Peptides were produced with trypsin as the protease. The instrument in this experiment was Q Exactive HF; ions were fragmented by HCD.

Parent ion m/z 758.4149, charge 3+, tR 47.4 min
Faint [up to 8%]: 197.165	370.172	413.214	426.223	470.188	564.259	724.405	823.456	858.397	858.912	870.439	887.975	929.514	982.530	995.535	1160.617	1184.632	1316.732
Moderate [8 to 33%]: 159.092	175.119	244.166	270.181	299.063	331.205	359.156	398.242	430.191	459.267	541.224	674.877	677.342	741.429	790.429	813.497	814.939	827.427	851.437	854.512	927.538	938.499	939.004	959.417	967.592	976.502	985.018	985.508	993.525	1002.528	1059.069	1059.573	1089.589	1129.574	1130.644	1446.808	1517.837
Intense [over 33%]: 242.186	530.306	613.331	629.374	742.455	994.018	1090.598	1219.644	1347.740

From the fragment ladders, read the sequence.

The precursor's neutral mass is 2272.223 Da, given m/z 758.4149 and charge 3+.

y series read C-terminus first; origin at water plus a proton (19.018):
y1 175.119: +156.101 = R
y 331.205: +156.086 = possibly R, or G + V
y 459.267: +128.062 = Q
y 530.306: +71.039 = A
y 629.374: +99.068 = V
y 742.455: +113.081 = L/I
y 813.497: +71.042 = A
y 927.538: +114.041 = N
y 1090.598: +163.060 = Y
y 1219.644: +129.046 = E
y 1347.740: +128.096 = K
y 1446.808: +99.068 = V
y 1517.837: +71.029 = A
MH+ exceeds the last y ion by 755.39, corresponding to an open gap

The b ladder begins at 1.007 (a proton) and is read from the N-terminus:
b2 270.181: +269.174 = possibly L/I + R
b3 398.242: +128.061 = Q
b 827.427: +429.185 = an open gap

Between the cleavages of b 398.242 and y 1517.837, by the precursor mass: 358.16 = an open gap

Combined: [gap 269.174]Q[gap 358.16]AVKEYNALVAQ[gap 156.086]R. These steps give only the mass of each gap. Any L could be I.

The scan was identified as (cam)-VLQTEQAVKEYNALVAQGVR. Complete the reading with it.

Gap 269.174 -> (cam)-VL (269.174)
Gap 358.16 -> TEQ (358.149)
Gap 156.086 -> GV (156.090)
Its calculated mass is 2272.218 Da, and the precursor gives 2272.223.

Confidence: highly likely
Fragment matches: 175.119 y1, 242.186 a2, 270.181 b2, 331.205 y3, 359.156 int(QTE), 398.242 b3, 430.191 int(TEQA), 459.267 y4, 530.306 y5, 629.374 y6, 742.455 y7, 813.497 y8, 814.939 y15-17^2, 823.456 y15^2, 827.427 b7, 887.975 y16^2, 927.538 y9, 938.499 y17^2, 939.004 y17^2 isotope, 993.525 y18-18^2, 994.018 y18-17^2, 1002.528 y18^2, 1059.069 y19^2, 1059.573 y19^2 isotope, 1090.598 y10, 1219.644 y11, 1347.740 y12, 1446.808 y13, 1517.837 y14